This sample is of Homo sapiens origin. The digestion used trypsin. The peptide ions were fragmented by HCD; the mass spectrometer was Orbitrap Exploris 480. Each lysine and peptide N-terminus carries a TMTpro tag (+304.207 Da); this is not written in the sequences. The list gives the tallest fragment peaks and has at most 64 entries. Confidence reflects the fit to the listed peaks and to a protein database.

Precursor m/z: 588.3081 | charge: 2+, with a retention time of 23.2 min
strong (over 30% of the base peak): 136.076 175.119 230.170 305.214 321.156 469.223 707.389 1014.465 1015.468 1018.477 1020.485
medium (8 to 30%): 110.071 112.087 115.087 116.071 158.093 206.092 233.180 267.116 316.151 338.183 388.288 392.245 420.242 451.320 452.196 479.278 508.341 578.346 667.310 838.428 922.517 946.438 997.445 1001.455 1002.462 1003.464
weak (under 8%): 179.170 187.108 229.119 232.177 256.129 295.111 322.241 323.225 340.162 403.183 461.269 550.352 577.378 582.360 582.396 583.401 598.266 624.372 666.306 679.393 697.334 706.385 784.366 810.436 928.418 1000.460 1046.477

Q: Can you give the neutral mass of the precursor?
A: The value is 1174.602 Da, the product of (m/z − 1.00728) and 2.

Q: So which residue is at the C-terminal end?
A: Arginine, i.e. R.

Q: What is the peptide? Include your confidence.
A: SSVEMYR, confident, 99%

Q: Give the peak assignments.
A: imm R-NH3 = 112.09; imm Y = 136.08; y1-NH3 = 158.09; y1 = 175.12; cleaved tag = 305.21; SVE internal = 316.15; y2-NH3 = 321.16; y2 = 338.18; y5-H2O 2+ = 340.16; b1 = 392.25; y3-NH3 = 452.20; b2-H2O = 461.27; y3 = 469.22; b2 = 479.28; a3 = 550.35; b3 = 578.35; y4 = 598.27; a4 = 679.39; y5 = 697.33; b4 = 707.39; y6 = 784.37; a5 = 810.44; b5 = 838.43

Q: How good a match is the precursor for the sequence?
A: The calculated m/z is 588.3061, so the error is +3.4 ppm.

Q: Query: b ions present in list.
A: b1, b2, b3, b4 and b5.

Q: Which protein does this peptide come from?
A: 1-phosphatidylinositol 4,5-bisphosphate phosphodiesterase beta-1 (PLCB1, Q9NQ66), residues 344 to 350; number of other genes with the same peptide: 2.

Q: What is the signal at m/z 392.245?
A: That peak, m/z 392.245, is b1: the first residue (S), charge 1+.